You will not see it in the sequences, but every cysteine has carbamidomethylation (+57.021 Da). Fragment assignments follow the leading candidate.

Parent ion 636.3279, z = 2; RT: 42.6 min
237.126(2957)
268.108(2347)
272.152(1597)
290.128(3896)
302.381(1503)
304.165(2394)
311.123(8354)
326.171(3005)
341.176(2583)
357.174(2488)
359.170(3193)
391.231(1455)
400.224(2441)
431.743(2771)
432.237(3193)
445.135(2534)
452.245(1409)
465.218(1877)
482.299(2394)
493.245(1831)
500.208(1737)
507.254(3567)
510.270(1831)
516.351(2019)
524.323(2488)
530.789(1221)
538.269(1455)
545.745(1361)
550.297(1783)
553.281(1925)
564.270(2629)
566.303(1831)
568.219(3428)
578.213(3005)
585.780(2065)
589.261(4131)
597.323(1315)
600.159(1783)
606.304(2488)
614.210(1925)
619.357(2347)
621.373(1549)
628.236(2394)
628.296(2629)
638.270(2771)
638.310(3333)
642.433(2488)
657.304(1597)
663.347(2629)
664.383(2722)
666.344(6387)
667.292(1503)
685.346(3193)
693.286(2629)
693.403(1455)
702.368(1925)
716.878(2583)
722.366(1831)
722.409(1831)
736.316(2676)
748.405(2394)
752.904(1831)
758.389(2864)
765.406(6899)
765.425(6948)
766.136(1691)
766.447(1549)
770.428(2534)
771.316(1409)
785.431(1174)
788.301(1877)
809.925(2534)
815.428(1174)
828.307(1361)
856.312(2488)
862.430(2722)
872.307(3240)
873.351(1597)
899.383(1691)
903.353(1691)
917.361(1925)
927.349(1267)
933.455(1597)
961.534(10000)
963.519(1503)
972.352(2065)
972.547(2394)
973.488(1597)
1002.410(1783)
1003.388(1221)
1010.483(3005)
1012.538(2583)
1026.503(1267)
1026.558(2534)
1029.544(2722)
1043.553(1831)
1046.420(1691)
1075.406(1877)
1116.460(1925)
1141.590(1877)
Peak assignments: 961.534: b10+, 311.123: y2+, 765.406: b8+, 666.344: b7+, 507.254: y4+, 341.176: b4+, 606.304: y5+
Peptide call: TPAAPLDVPVYE, 40%

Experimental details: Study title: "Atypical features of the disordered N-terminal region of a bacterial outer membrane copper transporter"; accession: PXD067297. Sample organism: Caulobacter vibrioides NA1000. Caulobacter vibrioides strains with mutated or truncated PcoB (outer membrane copper transporter) and PcoA were compared by proteomics of periplasmic/outer membrane fractions. The study asks how the PcoB N-terminal domain affects PcoA and PcoB abundance and stability. Experimental condition: strain: NA1000; medium: PYE. The digest was prepared with trypsin. The spectra were recorded on timsTOF Pro.